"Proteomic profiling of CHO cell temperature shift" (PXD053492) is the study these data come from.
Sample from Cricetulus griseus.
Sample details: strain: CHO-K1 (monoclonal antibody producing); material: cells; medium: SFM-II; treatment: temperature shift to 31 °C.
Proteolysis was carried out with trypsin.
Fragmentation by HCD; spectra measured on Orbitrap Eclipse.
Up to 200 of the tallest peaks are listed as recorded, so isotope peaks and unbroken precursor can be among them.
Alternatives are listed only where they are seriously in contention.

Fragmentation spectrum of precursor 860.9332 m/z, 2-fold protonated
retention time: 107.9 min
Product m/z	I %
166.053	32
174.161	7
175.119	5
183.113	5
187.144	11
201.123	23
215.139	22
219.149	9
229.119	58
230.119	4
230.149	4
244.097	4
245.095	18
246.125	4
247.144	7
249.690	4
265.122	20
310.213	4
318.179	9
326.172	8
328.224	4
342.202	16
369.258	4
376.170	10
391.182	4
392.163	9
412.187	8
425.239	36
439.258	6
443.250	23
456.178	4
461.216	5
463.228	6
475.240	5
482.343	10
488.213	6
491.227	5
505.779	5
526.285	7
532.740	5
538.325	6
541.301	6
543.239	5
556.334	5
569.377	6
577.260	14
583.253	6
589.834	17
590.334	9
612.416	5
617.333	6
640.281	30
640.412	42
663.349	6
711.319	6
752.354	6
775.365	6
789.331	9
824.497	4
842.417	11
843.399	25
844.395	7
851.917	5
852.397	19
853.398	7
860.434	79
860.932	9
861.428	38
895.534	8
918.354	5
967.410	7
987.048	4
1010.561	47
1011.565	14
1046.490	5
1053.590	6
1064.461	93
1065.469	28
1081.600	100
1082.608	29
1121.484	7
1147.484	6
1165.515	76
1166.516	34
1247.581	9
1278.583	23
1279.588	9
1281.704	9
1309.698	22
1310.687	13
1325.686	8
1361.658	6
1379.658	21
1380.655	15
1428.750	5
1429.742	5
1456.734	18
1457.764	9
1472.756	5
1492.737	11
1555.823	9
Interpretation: RVIISAPSADAPMFVM[Oxidation] (prob. 50%); alternatively RVILSAPSADAPMFVM[Oxidation] (prob. 50%)
The sequence fits with Ile and with Leu.
Peaks accounted for for the first candidate: [(166.053, "y1+"), (201.123, "y2-CH4SO+"), (265.122, "y2+"), (369.258, "b3+"), (376.170, "PMF internal"), (412.187, "y3+"), (439.258, "b9-H2O++"), (482.343, "b4+"), (505.779, "b10++"), (541.301, "b11++"), (569.377, "b5+"), (589.834, "b12++"), (590.334, "b12++ isotope"), (612.416, "a6+"), (640.281, "y5+"), (640.412, "b6+"), (711.319, "y6+"), (824.497, "b8+"), (895.534, "b9+"), (1010.561, "b10+"), (1011.565, "b10+ isotope"), (1081.600, "b11+"), (1082.608, "b11+ isotope"), (1309.698, "b13+"), (1555.823, "b15+")]